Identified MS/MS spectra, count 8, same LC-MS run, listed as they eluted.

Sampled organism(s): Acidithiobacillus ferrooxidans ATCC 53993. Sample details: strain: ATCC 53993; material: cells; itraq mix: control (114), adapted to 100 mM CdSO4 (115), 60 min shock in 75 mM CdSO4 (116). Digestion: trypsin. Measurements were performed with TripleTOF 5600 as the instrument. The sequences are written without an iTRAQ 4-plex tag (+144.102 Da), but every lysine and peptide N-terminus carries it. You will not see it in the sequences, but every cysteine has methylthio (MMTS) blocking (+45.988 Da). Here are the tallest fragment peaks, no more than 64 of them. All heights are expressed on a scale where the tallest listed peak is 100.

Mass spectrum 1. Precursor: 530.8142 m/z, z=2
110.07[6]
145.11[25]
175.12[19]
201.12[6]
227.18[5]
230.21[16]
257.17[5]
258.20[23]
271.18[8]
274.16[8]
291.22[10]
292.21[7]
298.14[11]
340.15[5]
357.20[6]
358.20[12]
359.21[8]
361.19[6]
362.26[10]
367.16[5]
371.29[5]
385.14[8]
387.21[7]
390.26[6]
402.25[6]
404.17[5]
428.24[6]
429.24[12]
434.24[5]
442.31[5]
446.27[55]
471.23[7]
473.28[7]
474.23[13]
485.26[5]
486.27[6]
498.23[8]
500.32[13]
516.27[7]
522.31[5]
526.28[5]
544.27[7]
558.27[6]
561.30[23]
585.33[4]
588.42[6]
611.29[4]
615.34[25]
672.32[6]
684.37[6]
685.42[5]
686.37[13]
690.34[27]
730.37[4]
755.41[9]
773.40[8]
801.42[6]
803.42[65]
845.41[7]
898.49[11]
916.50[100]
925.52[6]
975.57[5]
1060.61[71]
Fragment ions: {"y(1)+": 175.12, "b(1)+": 258.20, "y(4)-NH3+": 429.24, "y(4)+": 446.27, "b(3)+": 500.32, "parent-NH3++": 522.31, "y(5)-NH3+": 544.27, "y(5)+": 561.30, "b(4)+": 615.34, "y(6)-H2O+": 672.32, "y(6)+": 690.34, "b(6)-H2O+": 755.41, "b(6)+": 773.40, "y(7)+": 803.42, "parent+": 1060.61}
Top candidate: LIEDASLR
Certainty: probable
Matched intensity: 45%
Bond coverage: 6 of 7
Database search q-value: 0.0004
From protein: Glycosyltransferase family 1 protein (DN052_13145, A0A2W1KFA9)
Organism: Acidithiobacillus ferrooxidans
Residues the ladder does not order: A5-S6

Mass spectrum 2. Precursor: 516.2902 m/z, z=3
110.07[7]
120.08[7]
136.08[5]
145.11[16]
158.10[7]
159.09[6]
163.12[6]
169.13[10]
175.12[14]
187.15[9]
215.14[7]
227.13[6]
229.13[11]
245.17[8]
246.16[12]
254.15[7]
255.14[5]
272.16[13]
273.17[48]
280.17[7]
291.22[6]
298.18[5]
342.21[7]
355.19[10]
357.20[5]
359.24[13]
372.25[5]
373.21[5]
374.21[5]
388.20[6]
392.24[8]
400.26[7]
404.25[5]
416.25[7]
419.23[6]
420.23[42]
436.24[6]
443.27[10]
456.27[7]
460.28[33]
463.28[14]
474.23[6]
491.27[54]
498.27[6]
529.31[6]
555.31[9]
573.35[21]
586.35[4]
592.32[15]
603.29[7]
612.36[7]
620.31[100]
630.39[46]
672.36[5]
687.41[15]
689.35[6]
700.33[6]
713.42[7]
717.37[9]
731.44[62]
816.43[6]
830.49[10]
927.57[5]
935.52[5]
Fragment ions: {"Imm-F": 120.08, "y(1)+": 175.12, "int. LT": 215.14, "a(1)+": 245.17, "y(2)+": 246.16, "b(1)+": 273.17, "y(3)-NH3+": 342.21, "y(3)+": 359.24, "int. TGLT": 373.21, "a(2)+": 392.24, "b(2)+": 420.23, "y(4)+": 460.28, "a(3)+": 463.28, "b(3)+": 491.27, "y(11)-H2O++": 555.31, "a(4)+": 592.32, "b(4)-NH3+": 603.29, "b(4)+": 620.31, "y(6)+": 630.39, "b(5)-NH3+": 700.33, "y(7)-H2O+": 713.42, "b(5)+": 717.37, "y(7)+": 731.44, "b(6)+": 816.43, "y(9)+": 927.57}
Top candidate: QFAEPVTGLTLAR
Certainty: secure
Matched intensity: 65%
Bond coverage: 11 of 12
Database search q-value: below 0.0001
From protein: Threonine--tRNA ligase (thrS, B5EN57)
Organism: Acidithiobacillus ferrooxidans
Residues the ladder does not order: G8-L9

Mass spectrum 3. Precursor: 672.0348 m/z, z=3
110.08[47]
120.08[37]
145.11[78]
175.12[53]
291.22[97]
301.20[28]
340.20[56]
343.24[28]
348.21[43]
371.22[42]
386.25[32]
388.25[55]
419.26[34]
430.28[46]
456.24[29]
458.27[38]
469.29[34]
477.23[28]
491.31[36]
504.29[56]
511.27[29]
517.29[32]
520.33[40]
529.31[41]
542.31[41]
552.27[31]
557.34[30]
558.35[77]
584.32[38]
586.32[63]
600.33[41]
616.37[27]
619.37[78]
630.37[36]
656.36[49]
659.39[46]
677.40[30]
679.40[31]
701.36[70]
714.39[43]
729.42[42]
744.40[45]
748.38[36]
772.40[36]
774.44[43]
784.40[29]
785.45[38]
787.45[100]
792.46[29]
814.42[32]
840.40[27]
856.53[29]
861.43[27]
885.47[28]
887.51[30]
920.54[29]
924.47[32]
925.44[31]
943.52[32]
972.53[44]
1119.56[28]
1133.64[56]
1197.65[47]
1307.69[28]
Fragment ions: {"y(1)+": 175.12, "y(6)+": 586.32, "y(7)+": 701.36, "y(8)+": 772.40, "b(7)+": 787.45, "y(9)+": 885.47, "b(9)+": 943.52, "y(10)+": 972.53}
Top candidate: LLSGSQGVGVSLADTPAAAR
Certainty: probable
Matched intensity: 16%
Bond coverage: 8 of 19
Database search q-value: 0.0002
From protein: RimK family alpha-L-glutamate ligase (DN052_09270, A0A2W1K1T7)
Organism: Acidithiobacillus ferrooxidans
Residues the ladder does not order: L1-G7, V8-G9, T15-A19

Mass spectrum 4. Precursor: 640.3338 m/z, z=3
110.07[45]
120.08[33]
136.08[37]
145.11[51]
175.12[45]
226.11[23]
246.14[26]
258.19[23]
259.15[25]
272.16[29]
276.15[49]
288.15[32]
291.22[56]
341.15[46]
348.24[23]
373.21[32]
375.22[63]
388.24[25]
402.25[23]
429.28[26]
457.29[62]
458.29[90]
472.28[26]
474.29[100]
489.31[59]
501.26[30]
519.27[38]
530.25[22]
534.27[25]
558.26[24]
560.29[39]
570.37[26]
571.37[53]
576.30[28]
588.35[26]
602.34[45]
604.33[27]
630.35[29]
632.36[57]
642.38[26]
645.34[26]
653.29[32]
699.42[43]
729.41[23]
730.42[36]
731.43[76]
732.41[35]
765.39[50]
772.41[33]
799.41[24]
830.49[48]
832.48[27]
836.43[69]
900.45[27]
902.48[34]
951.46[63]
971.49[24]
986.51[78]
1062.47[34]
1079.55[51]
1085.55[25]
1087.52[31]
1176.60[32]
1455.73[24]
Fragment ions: {"Imm-Y": 136.08, "whole tag": 145.11, "y(1)+": 175.12, "b(1)+": 276.15, "int. PQD": 341.15, "b(2)+": 375.22, "b(3)+": 474.29, "y(4)+": 602.34, "b(5)+": 642.38, "y(6)+": 836.43, "y(7)+": 951.46, "y(9)+": 1176.60}
Top candidate: MVVPATPQDAYWQLR
Certainty: secure
Matched intensity: 25%
Bond coverage: 9 of 14
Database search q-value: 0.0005
From protein: Alpha-ketoacid dehydrogenase subunit beta (DN052_00380, A0A2W1K3X8)
Organism: Acidithiobacillus ferrooxidans
Residues the ladder does not order: P4-A5, P7-Q8, A10-Y11, W12-L14

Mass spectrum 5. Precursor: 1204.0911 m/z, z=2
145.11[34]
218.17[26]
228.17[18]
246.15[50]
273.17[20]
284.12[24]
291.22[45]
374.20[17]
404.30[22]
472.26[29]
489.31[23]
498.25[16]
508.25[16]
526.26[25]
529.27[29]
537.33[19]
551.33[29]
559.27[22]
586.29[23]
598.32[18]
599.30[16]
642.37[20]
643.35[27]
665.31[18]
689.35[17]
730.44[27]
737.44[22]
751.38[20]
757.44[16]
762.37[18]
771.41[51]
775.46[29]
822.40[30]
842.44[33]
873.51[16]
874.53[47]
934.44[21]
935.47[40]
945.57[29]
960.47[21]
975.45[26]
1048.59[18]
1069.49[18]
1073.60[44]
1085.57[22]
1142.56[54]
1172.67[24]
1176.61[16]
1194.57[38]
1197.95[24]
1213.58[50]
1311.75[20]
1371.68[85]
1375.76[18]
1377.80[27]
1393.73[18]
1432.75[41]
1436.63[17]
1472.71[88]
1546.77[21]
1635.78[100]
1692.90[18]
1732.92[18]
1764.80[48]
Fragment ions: {"b(1)+": 273.17, "y(1)+": 291.22, "y(2)+": 404.30, "b(4)+": 586.29, "y(4)+": 737.44, "y(15)-NH3++": 960.47, "b(8)+": 975.45, "y(7)+": 1085.57, "y(10)+": 1432.75, "b(12)+": 1436.63, "y(11)+": 1546.77}
Top candidate: QTPDGFANPSYNYAWFLK
Certainty: probable
Matched intensity: 15%
Bond coverage: 9 of 17
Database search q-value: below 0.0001
Residues the ladder does not order: T2-D4, G5-A7, P9-Y11, Y13-A14, W15-F16

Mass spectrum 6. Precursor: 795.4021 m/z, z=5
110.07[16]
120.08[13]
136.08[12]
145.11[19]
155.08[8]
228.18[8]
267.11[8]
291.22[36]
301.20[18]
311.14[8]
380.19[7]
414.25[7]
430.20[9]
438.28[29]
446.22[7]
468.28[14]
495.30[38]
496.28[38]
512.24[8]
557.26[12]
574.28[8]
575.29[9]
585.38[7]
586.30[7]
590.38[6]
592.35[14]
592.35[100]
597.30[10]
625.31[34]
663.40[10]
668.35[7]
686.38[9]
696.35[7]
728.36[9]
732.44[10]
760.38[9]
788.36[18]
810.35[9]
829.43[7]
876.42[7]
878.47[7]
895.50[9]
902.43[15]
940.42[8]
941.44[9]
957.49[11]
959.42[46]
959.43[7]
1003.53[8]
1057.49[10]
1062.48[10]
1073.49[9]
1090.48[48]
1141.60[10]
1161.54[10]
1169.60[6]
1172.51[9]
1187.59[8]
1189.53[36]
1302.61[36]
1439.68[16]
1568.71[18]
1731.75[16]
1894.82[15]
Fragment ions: {"Imm-H": 110.07, "Imm-F": 120.08, "Imm-Y": 136.08, "int. PG": 155.08, "int. HE": 267.11, "y(1)+": 291.22, "int. LHE": 380.19, "y(2)+": 438.28, "a(3)+": 468.28, "y(3)+": 495.30, "int. AQLK": 585.38, "y(4)+": 592.35, "y(10)++": 597.30, "b(4)+": 625.31, "y(5)+": 663.40, "y(28)^5": 696.35, "b(5)+": 788.36, "b(6)+": 902.43, "b(7)-H2O+": 941.44, "b(7)+": 959.43, "a(8)+": 1062.48, "b(8)+": 1090.48, "a(9)+": 1161.54, "b(9)-NH3+": 1172.51, "b(9)+": 1189.53, "b(10)+": 1302.61, "b(11)+": 1439.68, "b(12)+": 1568.71, "b(14)+": 1894.82}
Top candidate: FGFEYNGMVLHEYYFAQLKPGSSIDQAPGFK
Certainty: probable
Matched intensity: 60%
Bond coverage: 17 of 30
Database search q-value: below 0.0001
Residues the ladder does not order: F1-F3, F15-G21, S22-Q26

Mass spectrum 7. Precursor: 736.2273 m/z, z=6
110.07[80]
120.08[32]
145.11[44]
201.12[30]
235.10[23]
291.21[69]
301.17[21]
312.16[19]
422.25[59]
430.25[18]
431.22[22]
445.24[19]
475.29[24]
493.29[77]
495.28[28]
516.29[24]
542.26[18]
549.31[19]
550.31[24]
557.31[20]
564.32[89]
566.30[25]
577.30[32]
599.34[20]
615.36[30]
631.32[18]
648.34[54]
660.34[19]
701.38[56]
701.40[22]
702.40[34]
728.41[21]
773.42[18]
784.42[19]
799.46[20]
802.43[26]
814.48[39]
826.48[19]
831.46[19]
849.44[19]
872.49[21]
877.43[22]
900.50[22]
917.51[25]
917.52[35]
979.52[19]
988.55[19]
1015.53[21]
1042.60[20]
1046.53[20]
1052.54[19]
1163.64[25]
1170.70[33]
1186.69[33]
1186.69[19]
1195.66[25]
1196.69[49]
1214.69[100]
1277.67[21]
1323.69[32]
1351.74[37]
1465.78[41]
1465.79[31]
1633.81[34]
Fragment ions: {"Imm-H": 110.07, "Imm-F": 120.08, "y(1)+": 291.21, "y(2)+": 422.25, "b(3)+": 430.25, "y(3)+": 493.29, "a(4)+": 549.31, "y(4)+": 564.32, "b(4)+": 577.30, "b(10)-NH3++": 599.34, "b(5)+": 648.34, "y(5)+": 701.40, "y(6)+": 814.48, "b(7)-NH3+": 900.50, "b(7)+": 917.52, "y(15)++": 979.52, "a(10)+": 1186.69, "b(10)-H2O+": 1196.69, "b(10)+": 1214.69, "b(22)++": 1277.67, "b(11)+": 1351.74, "y(24)-NH3++": 1465.78, "b(12)+": 1465.79}
Top candidate: LDGFAIRVPTHNVSLVDLTCIVNKEVSVDEIHAAMK
Certainty: probable
Matched intensity: 49%
Bond coverage: 15 of 35
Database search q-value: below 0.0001
From protein: Type I glyceraldehyde-3-phosphate dehydrogenase (gap, A0A2W1KLT3)
Organism: Acidithiobacillus ferrooxidans
Residues the ladder does not order: L1-G3, I6-R7, V8-T10, V13-I21, N23-E30

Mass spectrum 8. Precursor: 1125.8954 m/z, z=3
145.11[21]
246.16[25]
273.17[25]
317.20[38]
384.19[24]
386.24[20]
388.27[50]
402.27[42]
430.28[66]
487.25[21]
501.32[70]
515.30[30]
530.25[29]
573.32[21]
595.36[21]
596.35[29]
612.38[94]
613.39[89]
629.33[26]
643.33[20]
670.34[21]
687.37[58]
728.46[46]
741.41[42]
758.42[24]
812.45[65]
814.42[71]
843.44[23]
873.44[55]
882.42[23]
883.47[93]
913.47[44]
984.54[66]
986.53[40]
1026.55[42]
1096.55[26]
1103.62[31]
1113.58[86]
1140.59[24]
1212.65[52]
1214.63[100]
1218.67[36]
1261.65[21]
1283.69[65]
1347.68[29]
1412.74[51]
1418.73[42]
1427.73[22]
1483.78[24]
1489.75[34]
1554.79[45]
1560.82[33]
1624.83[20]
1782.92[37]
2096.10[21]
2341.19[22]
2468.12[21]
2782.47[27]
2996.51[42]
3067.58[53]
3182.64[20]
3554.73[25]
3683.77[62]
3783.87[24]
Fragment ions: {"whole tag": 145.11, "b(1)+": 273.17, "b(3)+": 515.30, "b(4)+": 629.33, "y(6)+": 728.46, "b(6)+": 814.42, "b(7)+": 913.47, "b(8)+": 1026.55, "y(9)+": 1103.62, "b(9)+": 1140.59, "y(10)+": 1218.67, "y(11)+": 1347.68, "y(12)+": 1418.73, "b(12)+": 1427.73, "y(13)+": 1489.75, "y(14)+": 1560.82}
Top candidate: QLENGQVLNESAGPAYAAAEDFLDDLLLVR
Certainty: probable
Matched intensity: 22%
Bond coverage: 15 of 29
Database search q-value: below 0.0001
From protein: Phosphoenolpyruvate carboxylase (ppc, A0A2W1K3S2)
Organism: Acidithiobacillus ferrooxidans
Residues the ladder does not order: L2-E3, G5-Q6, E10-A12, G13-Y16, F22-D24, D25-R30